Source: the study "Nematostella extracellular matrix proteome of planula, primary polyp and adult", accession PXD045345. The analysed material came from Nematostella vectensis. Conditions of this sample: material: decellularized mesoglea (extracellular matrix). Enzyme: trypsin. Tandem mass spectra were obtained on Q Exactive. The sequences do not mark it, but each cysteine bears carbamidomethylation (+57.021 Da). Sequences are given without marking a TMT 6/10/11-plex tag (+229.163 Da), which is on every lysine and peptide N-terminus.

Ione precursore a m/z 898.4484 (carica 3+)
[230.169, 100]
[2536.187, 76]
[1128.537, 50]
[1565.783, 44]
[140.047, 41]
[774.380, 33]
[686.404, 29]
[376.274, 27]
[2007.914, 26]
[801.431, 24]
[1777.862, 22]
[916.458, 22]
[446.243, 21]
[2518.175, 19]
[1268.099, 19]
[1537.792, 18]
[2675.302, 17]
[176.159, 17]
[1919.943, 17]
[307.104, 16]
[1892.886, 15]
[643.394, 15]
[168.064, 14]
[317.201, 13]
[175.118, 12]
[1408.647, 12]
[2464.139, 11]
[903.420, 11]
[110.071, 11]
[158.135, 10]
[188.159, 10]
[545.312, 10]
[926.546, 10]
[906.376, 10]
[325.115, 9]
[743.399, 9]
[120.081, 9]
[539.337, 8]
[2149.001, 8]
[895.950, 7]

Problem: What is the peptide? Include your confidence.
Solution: SEVNDESSMKPDDDFYK [confident, 99%]

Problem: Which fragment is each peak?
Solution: imm. F 120.081, tag ion 230.169, b1 317.201, y1 376.274, b2 446.243, y2 539.337, b3 545.312, y3 686.404, y8^2 743.399, b5 774.380, y4 801.431, y11^2 895.950, b6 903.420, y5 916.458, y7 1128.537, a10 1537.792, b10 1565.783, b12 1777.862, b13 1892.886, y12 1919.943, b14 2007.914, y14 2149.001

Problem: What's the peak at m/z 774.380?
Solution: m/z 774.380 is assigned as b5, that is, the first 5 residues (SEVND), charge 1+.

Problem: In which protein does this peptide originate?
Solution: Gelsolin-like domain-containing protein (NEMVEDRAFT_v1g158484, A7RGV0), residues 238 to 254.

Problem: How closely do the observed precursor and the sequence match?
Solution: m/z (calc) = 898.4455; error = +3.2 ppm.